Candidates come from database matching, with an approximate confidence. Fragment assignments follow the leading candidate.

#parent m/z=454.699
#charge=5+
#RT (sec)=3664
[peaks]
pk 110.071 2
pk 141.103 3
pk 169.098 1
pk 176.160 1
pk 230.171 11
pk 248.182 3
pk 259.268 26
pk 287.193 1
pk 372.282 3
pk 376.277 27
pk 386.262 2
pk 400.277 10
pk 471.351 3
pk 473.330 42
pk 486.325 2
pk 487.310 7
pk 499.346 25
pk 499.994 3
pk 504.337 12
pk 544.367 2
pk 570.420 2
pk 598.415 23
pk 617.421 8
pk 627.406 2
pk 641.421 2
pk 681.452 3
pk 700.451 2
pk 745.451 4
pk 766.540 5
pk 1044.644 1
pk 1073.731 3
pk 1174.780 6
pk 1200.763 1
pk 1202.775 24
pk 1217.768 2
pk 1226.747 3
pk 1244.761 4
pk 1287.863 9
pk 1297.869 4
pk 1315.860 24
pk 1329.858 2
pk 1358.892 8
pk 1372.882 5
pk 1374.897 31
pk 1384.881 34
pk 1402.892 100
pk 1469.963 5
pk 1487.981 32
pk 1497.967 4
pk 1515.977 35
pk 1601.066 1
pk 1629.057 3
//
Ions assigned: y1 +K[TMT6plex] 376.277 | y2 +P 473.330 | y3 +A 544.367 | y4 +P 641.421 | b3 +[TMT6plex]-K[TMT6plex]K[TMT6plex]E 1073.731 | b4 +E 1202.775 | b5 +L 1315.860 | b6 +S 1402.892 | b7 +L 1515.977 | b8 +L 1629.057 | b6-H2O 1384.881 | b7-H2O 1497.967 | a4 1174.780 | a5 1287.863 | a6 1374.897 | a7 1487.981 | a8 1601.066 | int. PA-CO 141.103 | int. PA 169.098 | int. K[TMT6plex]E 487.310 | intact tag 230.171
Interpretation: [TMT6plex]-K[TMT6plex]K[TMT6plex]EELSLLPAPK[TMT6plex] - 99%
Elemental formula: C94[13C]16H189N19[15N]4O26
Calculated monoisotopic mass: 2268.4592 Da
Matched intensity: 69%
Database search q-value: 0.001
From protein: Uncharacterized MFS-type transporter YhcA (yhcA, P54585)
Location: 516-527
Measured neutral mass: 2268.459 Da
Order not shown by the fragments: K1-E3
Another precursor seems to contribute: [TMT6plex]-GIVVM[Oxidation]LQK[TMT6plex]/3 at m/z 454.62, with b2 400.277 | b3 499.346 | y2 504.337 | b4 598.415 | y3 617.421 | b5 745.451

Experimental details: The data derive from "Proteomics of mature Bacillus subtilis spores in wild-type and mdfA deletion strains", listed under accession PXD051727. Species of origin: Bacillus subtilis PY79. Enzyme: trypsin. For these measurements the instrument was Orbitrap Fusion.